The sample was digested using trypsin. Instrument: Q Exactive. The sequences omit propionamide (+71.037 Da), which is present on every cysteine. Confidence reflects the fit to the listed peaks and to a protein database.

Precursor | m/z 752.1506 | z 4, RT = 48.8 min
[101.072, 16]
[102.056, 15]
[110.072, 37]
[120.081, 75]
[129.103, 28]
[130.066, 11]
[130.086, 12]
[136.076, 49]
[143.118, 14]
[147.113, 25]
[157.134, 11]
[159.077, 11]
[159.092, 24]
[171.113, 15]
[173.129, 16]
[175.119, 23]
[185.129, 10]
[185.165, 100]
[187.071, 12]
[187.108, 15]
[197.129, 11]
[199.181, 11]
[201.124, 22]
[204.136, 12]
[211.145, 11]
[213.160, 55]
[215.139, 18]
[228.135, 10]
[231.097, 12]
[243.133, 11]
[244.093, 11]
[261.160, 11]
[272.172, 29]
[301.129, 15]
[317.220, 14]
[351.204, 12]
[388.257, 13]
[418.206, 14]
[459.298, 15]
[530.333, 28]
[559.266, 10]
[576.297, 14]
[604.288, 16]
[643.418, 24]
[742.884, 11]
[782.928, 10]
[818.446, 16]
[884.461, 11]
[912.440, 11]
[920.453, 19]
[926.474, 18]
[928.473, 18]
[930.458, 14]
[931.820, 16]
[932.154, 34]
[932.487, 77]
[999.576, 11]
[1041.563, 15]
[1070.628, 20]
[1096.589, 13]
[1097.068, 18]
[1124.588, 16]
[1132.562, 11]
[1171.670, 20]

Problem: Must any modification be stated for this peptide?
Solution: None to report.

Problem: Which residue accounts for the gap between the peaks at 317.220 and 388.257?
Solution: Peak-to-peak difference 71.037; matches alanine (A), residue mass 71.037.

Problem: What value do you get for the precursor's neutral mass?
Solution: 3004.573 Da; that is (m/z − 1.00728) times 4.

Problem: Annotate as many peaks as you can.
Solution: 147.113 -> y1, 317.220 -> y3, 388.257 -> y4, 530.333 -> y6, 643.418 -> y7, 999.576 -> y11, 1070.628 -> y12, 1171.670 -> y13, 782.928 -> y17++, 818.446 -> y18++, 932.487 -> y20++, 1096.589 -> y24++, 931.820 -> y29+++, 213.160 -> b2, 459.298 -> b4, 928.473 -> b9, 1041.563 -> b10, 1132.562 -> b23++, 129.103 -> y1-H2O, 130.086 -> y1-NH3, 1124.588 -> b11-H2O, 185.165 -> a2, 143.118 -> internal GI-CO, 157.134 -> internal IA-CO, 159.077 -> internal AD-CO, 171.113 -> internal GI, 185.129 -> internal IA, 187.071 -> internal AD, 197.129 -> internal IT-H2O, 215.139 -> internal IT, 228.135 -> internal GGI, 261.160 -> internal LF, 101.072 -> imm Q, 110.072 -> imm H, 120.081 -> imm F, 932.154 -> y29+++ 13C

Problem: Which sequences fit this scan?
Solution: VLFVMSHGGITPMAAGQHTAADAVIAAAGLK - near certain